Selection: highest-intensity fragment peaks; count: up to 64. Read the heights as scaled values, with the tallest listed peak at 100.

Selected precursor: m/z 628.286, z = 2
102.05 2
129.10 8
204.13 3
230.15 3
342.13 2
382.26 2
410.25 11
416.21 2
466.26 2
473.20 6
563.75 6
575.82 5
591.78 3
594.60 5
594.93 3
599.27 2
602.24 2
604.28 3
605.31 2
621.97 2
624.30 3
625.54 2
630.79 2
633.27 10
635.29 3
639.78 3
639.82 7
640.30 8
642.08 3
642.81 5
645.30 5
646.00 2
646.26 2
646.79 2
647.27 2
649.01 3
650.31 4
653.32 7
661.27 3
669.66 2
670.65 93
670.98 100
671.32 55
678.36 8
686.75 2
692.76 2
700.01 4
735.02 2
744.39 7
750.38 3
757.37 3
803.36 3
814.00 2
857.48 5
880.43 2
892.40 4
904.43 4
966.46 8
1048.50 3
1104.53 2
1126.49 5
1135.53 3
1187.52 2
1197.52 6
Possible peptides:
1. STYTGIPDMDR	fairly high, 90%
Elemental formula: C52H82N14O20S
Calculated monoisotopic mass: 1254.5551 Da
Backbone bonds with an ion: 3 of 10
Protein: 3,4-dihydroxy-2-butanone 4-phosphate synthase (CPM_1084, A0A1N5UQQ8)
Taxon: Cuniculiplasma divulgatum
Observed mass: 1254.557 Da
Residues whose order the peaks leave open: S1-Y3, G5-I6, P7-R11
Fragment assignments:
* 633.27 = y5+
* 803.36 = y7+
* 904.43 = y8+

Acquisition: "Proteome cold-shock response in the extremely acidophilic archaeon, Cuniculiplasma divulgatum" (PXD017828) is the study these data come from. The origin of the sample is Cuniculiplasma divulgatum. Cells bead-beaten in ammonium bicarbonate with protease inhibitors; RapiGest denaturation, DTT/iodoacetamide, overnight trypsin digestion; glycophosphorylase B standard spiked; nanoACQUITY UPLC with SYNAPT G2-Si label-free quantification. Sample conditions: strain: S5 (JCM 30642T); material: cells; medium: modified DSMZ medium 88. Digestion protease: trypsin.